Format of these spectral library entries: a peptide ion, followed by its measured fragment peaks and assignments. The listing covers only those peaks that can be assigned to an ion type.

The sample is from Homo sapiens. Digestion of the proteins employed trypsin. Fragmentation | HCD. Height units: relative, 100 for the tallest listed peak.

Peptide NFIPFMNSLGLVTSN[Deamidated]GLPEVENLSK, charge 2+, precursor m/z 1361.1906
1972.002 (23.4) "y19"
1857.974 (8.0) "y18"
1657.866 (62.5) "y16"
1600.859 (8.2) "y15"
1487.754 (47.0) "y14"
1388.688 (92.1) "y13"
1352.669 (8.1) "precursor-NH3++"
1287.644 (42.3) "y12"
1234.628 (6.5) "b11"
1174.095 (41.4) "y22++"
1085.581 (76.9) "y10"
1028.565 (8.3) "y9"
934.412 (6.8) "b8-NH3"
915.478 (100.0) "y8"
898.441 (9.3) "y8-NH3"
689.382 (8.9) "y6"
682.339 (7.6) "int PEVENL"
590.314 (23.5) "y5"
577.239 (8.0) "int PFMNS"
490.212 (29.8) "int PFMN"
461.271 (18.2) "y4"
376.168 (5.8) "int PFM"
375.202 (59.7) "b3"
286.139 (9.4) "int N[Deamidated]GL"
262.118 (50.7) "b2"
245.128 (17.4) "int PF"
234.144 (6.3) "y2"
234.123 (38.8) "a2"
201.123 (5.7) "int SL"
Estimated confidence: near certain, 99%

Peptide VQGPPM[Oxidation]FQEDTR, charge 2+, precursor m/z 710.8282
1193.525 (23.4) "y10"
1136.507 (5.8) "y9"
1129.523 (40.7) "y10-CH4SO"
1039.438 (30.0) "y8"
975.456 (29.9) "y8-CH4SO"
795.360 (20.1) "y6"
652.787 (5.8) "y11-NH3++"
648.297 (8.0) "y5"
597.264 (7.9) "y10++"
568.751 (31.8) "y9++"
536.755 (27.4) "y9-CH4SO++"
520.233 (18.8) "y4"
391.195 (3.9) "y3"
285.154 (4.2) "b3"
276.166 (100.0) "y2"
259.140 (4.2) "y2-NH3"
252.135 (4.8) "int GPP"
228.134 (16.6) "b2"
211.107 (22.0) "b2-NH3"
186.087 (3.2) "int QG"
175.119 (5.5) "y1"
158.092 (2.7) "y1-NH3"
155.081 (8.0) "int GP"
127.087 (21.6) "int GP-CO"
Estimated confidence: near certain, 99%

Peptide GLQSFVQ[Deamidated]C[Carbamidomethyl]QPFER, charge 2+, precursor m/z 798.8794
1409.620 (4.0) "y11-NH3"
1298.578 (74.9) "y10"
1211.551 (50.6) "y9"
1064.481 (100.0) "y8"
965.413 (89.8) "y7"
947.404 (9.3) "y7-H2O"
836.370 (46.4) "y6"
704.816 (14.3) "y11-H2O++"
676.345 (18.2) "y5"
548.282 (53.3) "y4"
533.271 (4.3) "b5"
531.253 (10.8) "y4-NH3"
386.203 (9.5) "b4"
368.192 (10.7) "b4-H2O"
299.172 (14.3) "b3"
271.177 (3.5) "a3"
235.107 (4.2) "int SF"
216.097 (7.8) "int QS"
207.113 (6.7) "int SF-CO"
198.087 (8.1) "int QS-H2O"
Estimated confidence: near certain, 99%

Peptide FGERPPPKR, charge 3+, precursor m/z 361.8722
594.370 (10.3) "y5"
497.316 (3.3) "y4"
490.239 (2.5) "b4"
468.771 (100.0) "y8++"
460.257 (7.1) "y8-NH3++"
459.766 (1.5) "y8-H2O++"
440.262 (8.7) "y7++"
431.255 (1.2) "y7-H2O++"
400.265 (6.5) "y3"
375.739 (4.3) "y6++"
343.172 (6.2) "int GER"
303.212 (1.1) "y2"
297.689 (2.2) "y5++"
294.150 (4.1) "b5++"
205.096 (1.6) "b2"
177.102 (2.1) "a2"
175.119 (9.1) "y1"
120.081 (50.4) "imm(F)"
Estimated confidence: near certain, 99%